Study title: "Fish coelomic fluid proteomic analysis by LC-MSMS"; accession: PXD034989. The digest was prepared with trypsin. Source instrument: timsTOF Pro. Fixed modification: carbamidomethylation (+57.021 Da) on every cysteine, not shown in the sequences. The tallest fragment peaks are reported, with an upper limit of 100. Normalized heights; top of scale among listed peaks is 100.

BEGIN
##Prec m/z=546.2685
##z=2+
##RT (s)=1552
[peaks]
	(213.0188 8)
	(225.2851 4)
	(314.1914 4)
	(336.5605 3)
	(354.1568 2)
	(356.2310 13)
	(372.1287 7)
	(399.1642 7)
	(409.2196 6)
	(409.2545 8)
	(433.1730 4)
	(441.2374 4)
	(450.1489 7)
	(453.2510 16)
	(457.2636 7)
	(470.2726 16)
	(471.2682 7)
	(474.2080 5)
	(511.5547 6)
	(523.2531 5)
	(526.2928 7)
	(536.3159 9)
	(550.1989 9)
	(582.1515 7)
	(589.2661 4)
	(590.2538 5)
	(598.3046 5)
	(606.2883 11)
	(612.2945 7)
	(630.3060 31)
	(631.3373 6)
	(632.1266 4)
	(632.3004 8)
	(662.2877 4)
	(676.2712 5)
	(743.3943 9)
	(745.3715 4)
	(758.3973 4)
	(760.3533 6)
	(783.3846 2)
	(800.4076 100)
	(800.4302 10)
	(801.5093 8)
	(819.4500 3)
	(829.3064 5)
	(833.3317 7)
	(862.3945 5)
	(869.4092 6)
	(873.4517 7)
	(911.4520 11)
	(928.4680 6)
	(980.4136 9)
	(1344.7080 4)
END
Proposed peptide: YQGICPPTR
Certainty: 0.99
Close rivals: none
Calculated mass: 1090.5230 Da; Intensity explained: 42%; Observed mass: 1090.522 Da; Stretches of unproven order: P6-R9
Peaks accounted for:
- 453.2510: y_4-17
- 470.2726: y_4
- 612.2945: y_5-18
- 630.3060: y_5
- 743.3943: y_6
- 783.3846: y_7-17
- 800.4076: y_7
- 911.4520: y_8-17
- 928.4680: y_8